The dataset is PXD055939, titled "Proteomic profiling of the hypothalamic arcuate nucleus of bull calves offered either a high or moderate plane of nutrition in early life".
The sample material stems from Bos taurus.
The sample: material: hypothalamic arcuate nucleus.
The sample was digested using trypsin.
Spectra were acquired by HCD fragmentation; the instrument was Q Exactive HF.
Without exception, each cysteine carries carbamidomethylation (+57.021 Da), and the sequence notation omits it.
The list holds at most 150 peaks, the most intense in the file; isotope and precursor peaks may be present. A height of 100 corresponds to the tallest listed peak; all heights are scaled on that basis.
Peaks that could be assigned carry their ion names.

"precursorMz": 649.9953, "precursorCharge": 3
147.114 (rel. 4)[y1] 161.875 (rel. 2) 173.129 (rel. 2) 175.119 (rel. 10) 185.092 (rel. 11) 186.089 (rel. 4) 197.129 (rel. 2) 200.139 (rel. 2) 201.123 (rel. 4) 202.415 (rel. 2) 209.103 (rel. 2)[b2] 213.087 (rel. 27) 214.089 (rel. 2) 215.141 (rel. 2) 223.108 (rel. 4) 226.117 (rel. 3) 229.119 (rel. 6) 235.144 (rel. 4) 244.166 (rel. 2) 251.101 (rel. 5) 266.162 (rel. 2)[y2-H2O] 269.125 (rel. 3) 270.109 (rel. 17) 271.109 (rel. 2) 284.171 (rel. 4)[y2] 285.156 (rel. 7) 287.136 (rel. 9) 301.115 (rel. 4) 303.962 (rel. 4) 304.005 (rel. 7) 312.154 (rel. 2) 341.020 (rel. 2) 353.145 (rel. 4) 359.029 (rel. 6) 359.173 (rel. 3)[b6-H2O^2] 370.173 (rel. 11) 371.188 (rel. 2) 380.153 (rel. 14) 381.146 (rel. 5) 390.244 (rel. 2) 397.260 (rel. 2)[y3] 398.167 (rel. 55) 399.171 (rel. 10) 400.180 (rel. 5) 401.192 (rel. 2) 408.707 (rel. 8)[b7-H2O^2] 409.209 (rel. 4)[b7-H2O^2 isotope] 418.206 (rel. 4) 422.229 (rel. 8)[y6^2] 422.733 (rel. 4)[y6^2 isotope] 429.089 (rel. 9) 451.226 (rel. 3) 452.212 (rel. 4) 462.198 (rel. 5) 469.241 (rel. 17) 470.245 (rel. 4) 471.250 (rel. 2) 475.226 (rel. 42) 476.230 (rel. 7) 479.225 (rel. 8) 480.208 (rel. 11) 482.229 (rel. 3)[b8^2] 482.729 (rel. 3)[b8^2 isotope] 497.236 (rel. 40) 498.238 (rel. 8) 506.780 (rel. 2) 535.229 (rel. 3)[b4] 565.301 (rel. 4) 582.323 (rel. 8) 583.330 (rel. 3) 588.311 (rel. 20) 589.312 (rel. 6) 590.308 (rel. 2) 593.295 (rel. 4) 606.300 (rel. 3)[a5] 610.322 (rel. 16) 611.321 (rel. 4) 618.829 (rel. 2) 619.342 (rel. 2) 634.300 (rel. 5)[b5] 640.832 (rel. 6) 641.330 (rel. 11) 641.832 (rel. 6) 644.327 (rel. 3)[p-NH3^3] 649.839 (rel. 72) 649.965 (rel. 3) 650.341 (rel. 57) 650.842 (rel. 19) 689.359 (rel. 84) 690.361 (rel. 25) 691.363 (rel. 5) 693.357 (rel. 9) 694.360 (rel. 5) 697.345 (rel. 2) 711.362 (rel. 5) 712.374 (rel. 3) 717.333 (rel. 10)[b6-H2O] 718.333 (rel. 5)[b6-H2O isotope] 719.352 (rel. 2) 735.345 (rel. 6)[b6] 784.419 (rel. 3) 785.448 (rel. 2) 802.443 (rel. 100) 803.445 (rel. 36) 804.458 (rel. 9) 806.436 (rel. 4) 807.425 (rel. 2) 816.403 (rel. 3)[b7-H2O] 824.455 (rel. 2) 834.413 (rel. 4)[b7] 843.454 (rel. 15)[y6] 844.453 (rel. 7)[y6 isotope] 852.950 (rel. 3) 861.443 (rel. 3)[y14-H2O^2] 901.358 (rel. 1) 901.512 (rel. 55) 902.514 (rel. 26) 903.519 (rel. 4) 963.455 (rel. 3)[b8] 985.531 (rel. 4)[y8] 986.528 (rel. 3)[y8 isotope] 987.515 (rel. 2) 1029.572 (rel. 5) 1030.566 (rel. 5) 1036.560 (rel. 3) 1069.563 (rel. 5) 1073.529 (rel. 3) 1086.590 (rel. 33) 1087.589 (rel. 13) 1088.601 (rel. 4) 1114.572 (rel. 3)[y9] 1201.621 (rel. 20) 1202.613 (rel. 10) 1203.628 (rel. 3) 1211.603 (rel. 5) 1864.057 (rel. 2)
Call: HAYYVTVEAAPYWLHK
Confidence in the match: 0.90
PTMs: none
Calculated monoisotopic mass: 1946.9679 Da
Explained intensity: 10%
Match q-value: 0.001
Source protein: Neural cell adhesion molecule L1 (L1CAM, A0A3Q1MLS9)
Position in protein: 461-476
Species: Bos taurus
Neutral mass: 1946.964 Da
Order not fixed by the main ion series: H1-A2, P11-W13